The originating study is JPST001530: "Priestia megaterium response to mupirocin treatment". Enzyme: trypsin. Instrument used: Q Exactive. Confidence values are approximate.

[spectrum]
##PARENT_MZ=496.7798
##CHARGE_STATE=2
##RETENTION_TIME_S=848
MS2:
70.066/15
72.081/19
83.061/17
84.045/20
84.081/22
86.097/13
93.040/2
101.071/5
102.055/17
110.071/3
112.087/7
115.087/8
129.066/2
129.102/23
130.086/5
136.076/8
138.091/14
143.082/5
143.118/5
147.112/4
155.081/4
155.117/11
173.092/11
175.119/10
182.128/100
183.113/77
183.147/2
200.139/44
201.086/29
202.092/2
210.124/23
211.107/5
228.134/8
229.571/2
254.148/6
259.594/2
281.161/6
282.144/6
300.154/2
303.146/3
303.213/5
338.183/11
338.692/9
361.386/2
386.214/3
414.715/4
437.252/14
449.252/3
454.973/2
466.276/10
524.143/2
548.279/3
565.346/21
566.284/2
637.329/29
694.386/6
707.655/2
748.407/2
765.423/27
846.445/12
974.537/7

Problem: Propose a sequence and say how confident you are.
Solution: QVAEVYRK
Conf.: 0.99
Could also be: nothing close

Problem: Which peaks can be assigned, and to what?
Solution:
V immonium 72.081
E-H2O immonium 84.045
K-NH3 immonium 84.081
a1 101.071
E immonium 102.055
R-NH3 immonium 112.087
y1-H2O 129.102
y1-NH3 130.086
Y immonium 136.076
y1 147.112
a2 200.139
b2-H2O 210.124
b2-NH3 211.107
b2 228.134
b3-H2O 281.161
b3-NH3 282.144
int(VAE) 300.154
y2 303.213
y5-H2O++ 338.692
y3-NH3 449.252
y3 466.276
int(EVYR) 548.279
y4 565.346
y5 694.386
y6 765.423
b7 846.445

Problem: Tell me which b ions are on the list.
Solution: b2 and b7.

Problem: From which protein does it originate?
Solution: Isoleucine--tRNA ligase (ileS2, A0AAX6BPM0), residues 639 to 646 (shared; other genes: 1).

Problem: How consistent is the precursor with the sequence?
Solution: The expected m/z is 496.7798, making the error 0.0 ppm.

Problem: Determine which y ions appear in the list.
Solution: y1, y2, y3, y4, y5 and y6.